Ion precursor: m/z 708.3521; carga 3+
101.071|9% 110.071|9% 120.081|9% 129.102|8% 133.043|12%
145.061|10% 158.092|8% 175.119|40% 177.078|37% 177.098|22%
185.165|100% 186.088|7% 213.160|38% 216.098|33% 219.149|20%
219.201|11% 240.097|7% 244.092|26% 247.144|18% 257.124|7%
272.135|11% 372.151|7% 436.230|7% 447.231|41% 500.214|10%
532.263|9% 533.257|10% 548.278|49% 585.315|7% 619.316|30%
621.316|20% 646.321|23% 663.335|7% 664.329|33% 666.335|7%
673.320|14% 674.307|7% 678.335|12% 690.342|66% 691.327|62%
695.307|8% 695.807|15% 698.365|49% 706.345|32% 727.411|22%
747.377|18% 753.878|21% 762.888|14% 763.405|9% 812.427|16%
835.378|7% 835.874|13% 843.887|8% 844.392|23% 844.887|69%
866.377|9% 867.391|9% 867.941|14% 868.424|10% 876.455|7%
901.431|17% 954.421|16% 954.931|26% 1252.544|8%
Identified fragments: 175.119: y1 +R; 727.411: y7; 585.315: y11++; 698.365: y13++ +PE; 762.888: y14++ +E; 812.427: y15++ +V; 876.455: y16++ +Q; 244.092: b2 +D(+57.02)A; 372.151: b3 +Q; 500.214: b4 +Q; 954.421: b8; 158.092: y1-NH3; 753.878: y14-H2O++; 867.941: y16-NH3++; 145.061: a1; 216.098: a2; 101.071: imm(Q)
Sequences that fit:
#1 D(+57.02)AQQVEPEGQEKPSPATVR (unlikely, 30%)
#2 (+57.02)-DAQQVEPEGQEKPSPATVR (unlikely, 10%)
Precursor neutral mass: 2122.034 Da

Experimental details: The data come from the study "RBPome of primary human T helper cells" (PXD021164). Species of origin: Homo sapiens. Conditions of this sample: material: CD4+ T helper cells (TH0 culture); treatment: UV crosslinking; extract: oligo-dT RNA interactome capture eluate, RNase treated. The proteins had been digested by trypsin. Setup: Q Exactive HF, HCD.